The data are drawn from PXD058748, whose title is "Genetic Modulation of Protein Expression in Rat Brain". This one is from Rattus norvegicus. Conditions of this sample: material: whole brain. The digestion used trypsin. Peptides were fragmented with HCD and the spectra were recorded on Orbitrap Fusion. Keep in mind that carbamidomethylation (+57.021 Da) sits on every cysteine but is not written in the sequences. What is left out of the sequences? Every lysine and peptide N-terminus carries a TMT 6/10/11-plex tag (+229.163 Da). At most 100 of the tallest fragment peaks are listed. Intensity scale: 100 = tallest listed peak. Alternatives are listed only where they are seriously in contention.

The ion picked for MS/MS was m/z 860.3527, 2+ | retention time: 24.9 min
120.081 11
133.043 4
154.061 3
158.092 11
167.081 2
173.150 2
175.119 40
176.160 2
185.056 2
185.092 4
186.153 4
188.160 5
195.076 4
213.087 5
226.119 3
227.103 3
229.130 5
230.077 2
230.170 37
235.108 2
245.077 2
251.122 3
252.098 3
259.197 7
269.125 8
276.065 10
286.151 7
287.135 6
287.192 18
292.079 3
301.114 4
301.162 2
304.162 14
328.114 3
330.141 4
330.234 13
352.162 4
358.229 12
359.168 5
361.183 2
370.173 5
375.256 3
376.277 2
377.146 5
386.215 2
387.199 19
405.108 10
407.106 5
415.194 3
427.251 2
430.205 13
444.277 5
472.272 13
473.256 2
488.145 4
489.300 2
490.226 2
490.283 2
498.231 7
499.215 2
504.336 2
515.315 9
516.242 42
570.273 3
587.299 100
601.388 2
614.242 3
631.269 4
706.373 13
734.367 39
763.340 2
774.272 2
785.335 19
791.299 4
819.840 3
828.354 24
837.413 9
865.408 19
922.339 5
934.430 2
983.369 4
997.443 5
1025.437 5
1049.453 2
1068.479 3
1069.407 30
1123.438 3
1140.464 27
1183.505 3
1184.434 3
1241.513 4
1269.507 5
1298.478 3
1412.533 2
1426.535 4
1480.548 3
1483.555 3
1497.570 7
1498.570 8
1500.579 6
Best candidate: GANDFMCDEM(ox)ER, probability 0.99
Mods: oxidation on M10 | Chemical formula: C65[13C]4H107N18[15N]O26S3 | Mass error: +0.4 ppm | Explained intensity: 73% | Cleavages seen: 11 of 11 | Neutral mass: 1718.691 Da | Order not shown by the fragments: none
Ions assigned:
ion	m/z
y1	175.119
y2	304.162
b1	287.192
b2	358.229
b3	472.272
b4	587.299
b5	734.367
b6	865.408
b7	1025.437
b8	1140.464
b9	1269.507
y1-NH3	158.092
y2-H2O	286.151
y2-NH3	287.135
y3-CH4SO	387.199
y4-CH4SO	516.242
y5-CH4SO	631.269
y6-CH4SO	791.299
y7-CH4SO	922.339
y8-CH4SO	1069.407
y9-CH4SO	1184.434
y10-CH4SO	1298.478
b4-NH3	570.273
b8-NH3	1123.438
a1	259.197
a2	330.234
a3	444.277
a5	706.373
a6	837.413
a7	997.443
a9	1241.513
parent-CH4SO²⁺	828.354
int. ND	230.077
int. DE	245.077
int. CD	276.065
int. MC	292.079
int. AND	301.114
int. NDF	377.146
int. CDE	405.108
int. MCD	407.106
F immonium	120.081
C(cam) immonium	133.043
whole tag	230.170